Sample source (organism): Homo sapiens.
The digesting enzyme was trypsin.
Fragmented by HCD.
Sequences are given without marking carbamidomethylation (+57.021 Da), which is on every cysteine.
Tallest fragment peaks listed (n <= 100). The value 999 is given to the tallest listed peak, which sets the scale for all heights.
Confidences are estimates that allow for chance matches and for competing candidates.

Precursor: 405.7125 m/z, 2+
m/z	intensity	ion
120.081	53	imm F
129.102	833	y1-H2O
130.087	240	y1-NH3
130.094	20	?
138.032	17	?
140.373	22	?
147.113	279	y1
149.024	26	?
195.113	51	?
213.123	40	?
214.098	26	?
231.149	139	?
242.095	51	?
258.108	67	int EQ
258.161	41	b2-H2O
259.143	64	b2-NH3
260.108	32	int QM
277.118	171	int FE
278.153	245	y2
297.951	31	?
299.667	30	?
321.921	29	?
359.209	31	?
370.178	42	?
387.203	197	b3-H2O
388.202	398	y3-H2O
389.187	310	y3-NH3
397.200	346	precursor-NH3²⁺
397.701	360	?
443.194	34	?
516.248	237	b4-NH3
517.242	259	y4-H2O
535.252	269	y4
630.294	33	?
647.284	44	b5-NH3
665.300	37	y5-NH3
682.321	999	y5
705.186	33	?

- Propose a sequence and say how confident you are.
  1) KFEQMK: secure

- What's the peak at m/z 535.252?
  m/z: 535.252 | Ion: y4 | Description: the last 4 residues (EQMK), charge 1+